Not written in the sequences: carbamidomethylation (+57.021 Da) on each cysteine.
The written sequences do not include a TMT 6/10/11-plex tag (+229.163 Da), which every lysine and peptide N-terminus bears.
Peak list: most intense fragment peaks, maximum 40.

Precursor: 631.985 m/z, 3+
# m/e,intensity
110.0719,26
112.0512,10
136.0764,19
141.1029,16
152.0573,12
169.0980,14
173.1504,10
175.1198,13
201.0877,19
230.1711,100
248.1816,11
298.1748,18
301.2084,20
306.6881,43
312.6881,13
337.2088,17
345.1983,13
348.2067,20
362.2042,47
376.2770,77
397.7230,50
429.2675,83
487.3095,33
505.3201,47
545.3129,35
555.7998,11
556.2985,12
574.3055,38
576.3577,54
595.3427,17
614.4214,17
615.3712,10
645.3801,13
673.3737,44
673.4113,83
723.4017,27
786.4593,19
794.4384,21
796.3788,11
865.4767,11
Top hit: AQPS[+79.9663]QAAEEPAEK
Reliability: almost certain
Modified residues: phosphorylation on S4 | Calculated mass: 1892.9287 Da | Matched intensity: 55% | Bonds covered: 6 of 12 | Order not fixed by the main ion series: P3-E9
Ion assignments:
int PA-CO: 141.1029
int PA: 169.0980
int AE: 201.0877
whole tag: 230.1711
b1: 301.2084
y4++: 337.2088
y1: 376.2770
b2: 429.2675
y2-H2O: 487.3095
y2: 505.3201
y3: 576.3577
b4-H3PO4: 595.3427
y4: 673.4113
b5-H3PO4: 723.4017
b6-H3PO4: 794.4384
b7-H3PO4: 865.4767

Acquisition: Sample: Mus musculus. Sample details: strain: C57BL/6J; material: pancreatic islets.